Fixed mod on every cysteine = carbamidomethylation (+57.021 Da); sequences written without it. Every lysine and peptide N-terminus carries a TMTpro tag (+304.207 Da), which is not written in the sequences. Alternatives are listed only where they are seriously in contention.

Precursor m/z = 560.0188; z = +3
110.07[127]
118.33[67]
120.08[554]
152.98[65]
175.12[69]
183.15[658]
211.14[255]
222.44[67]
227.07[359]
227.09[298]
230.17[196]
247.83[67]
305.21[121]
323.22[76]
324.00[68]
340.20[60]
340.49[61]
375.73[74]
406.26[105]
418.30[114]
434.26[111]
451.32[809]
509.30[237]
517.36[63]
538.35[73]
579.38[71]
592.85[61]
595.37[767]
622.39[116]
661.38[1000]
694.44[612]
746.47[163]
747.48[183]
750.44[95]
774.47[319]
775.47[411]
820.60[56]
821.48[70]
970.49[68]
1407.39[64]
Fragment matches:
ion	m/z
internal IP-CO	183.15
internal IP	211.14
tag ion	305.21
a1	406.26
b1	434.26
y1	451.32
y2	538.35
y3	595.37
b4	661.38
y4	694.44
a5	746.47
b5	774.47
Best candidate: ELGGIPIVGSK - 0.99
Modifications: only the fixed ones; Calculated monoisotopic mass: 1677.0322 Da; Precursor error: +1.4 ppm; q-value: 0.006; Precursor neutral mass: 1677.035 Da; Order taken from the database: L2-G4, P6-I7

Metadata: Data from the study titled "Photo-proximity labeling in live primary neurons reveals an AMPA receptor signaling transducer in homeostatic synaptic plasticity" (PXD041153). Derived from Rattus norvegicus. Recorded for this sample: material: primary neurons. The protein sample was treated with trypsin for digestion. The instrument in this experiment was Orbitrap Exploris 480. Fragment m/z values are singly charged equivalents where a charge could be assigned, and as recorded otherwise.